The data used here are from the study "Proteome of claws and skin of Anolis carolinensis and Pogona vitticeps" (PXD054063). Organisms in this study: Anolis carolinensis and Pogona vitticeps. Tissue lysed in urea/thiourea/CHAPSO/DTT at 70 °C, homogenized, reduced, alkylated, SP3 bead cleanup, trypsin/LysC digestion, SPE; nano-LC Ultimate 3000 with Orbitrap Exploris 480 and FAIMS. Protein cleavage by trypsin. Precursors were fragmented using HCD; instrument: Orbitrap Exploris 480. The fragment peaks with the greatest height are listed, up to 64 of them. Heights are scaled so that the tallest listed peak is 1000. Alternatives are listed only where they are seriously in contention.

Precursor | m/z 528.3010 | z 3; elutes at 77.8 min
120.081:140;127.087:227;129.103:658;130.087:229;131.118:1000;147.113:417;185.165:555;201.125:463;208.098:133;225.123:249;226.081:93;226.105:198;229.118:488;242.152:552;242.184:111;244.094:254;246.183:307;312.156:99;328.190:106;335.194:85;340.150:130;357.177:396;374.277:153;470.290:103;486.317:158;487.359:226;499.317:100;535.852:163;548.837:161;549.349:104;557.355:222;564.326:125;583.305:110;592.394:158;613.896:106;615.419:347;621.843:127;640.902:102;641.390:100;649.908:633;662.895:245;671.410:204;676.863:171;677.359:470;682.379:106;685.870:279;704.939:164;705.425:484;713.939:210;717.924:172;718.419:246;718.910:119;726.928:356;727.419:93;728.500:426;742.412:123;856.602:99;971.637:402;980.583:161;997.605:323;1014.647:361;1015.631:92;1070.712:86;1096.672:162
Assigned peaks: 147.11: y1 +K; 335.19: y3 +ST; 583.31: y5 +FT; 682.38: y6 +V; 980.58: y9 +GLK; 564.33: y10^2 +F; 621.84: y11^2 +D; 685.87: y12^2 +Q; 742.41: y13^2 +L; 129.10: y1-H2O; 130.09: y1-NH3; 676.86: y12-H2O^2; 677.36: y12-NH3^2; 185.17: a2; 120.08: imm F
Leading candidate: VLQDFGLKVFTSTK
Probability correct: 0.99
Modified residues: none | Calculated monoisotopic mass: 1581.8766 Da | Precursor mass error: +2.9 ppm | Intensity explained: 24% | Bond coverage: 9 of 13 | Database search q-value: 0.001